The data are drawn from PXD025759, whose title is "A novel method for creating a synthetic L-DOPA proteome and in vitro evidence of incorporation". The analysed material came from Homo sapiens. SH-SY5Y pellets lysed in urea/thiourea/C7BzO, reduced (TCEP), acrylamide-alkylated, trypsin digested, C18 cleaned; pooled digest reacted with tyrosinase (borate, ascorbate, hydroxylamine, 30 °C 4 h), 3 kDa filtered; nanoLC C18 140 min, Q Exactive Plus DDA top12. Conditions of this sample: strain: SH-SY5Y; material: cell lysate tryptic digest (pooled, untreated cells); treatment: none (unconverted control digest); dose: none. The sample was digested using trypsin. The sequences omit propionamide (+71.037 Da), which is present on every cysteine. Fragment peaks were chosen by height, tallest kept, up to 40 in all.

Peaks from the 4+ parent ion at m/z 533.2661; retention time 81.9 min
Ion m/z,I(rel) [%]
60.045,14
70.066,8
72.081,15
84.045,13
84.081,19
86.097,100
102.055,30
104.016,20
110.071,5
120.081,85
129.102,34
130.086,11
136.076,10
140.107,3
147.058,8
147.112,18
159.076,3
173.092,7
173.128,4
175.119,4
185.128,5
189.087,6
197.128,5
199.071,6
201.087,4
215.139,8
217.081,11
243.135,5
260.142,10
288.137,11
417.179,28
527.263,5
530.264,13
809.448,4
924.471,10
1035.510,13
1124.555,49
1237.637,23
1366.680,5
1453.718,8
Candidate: CLELFSELAEDKENYKK (0.99)
Formula: C94H148N22O32S | Calculated monoisotopic mass: 2129.0351 Da | Precursor error: +0.1 ppm | Matched intensity: 89% | Bond coverage: 11 of 16 | Protein: Heat shock protein HSP 90-beta (HSP90AB1, P08238) | Species: Homo sapiens
Peaks accounted for:
60.045,imm(S)
84.045,imm(E-H2O)
84.081,imm(K-NH3)
86.097,imm(L/I)
102.055,imm(E)
120.081,imm(F)
129.102,y1-H2O
130.086,y1-NH3
136.076,imm(Y)
147.058,a1
147.112,y1
173.092,int. AE-CO
185.128,int. LA
189.087,int. SE-CO
199.071,int. SE-H2O
201.087,int. AE
215.139,int. LE-CO
217.081,int. SE
243.135,int. LE
260.142,a2
288.137,b2
417.179,b3
527.263,y8 2+
530.264,b4
809.448,y6
924.471,y7
1035.510,y8-H2O
1124.555,y9
1237.637,y10
1366.680,y11
1453.718,y12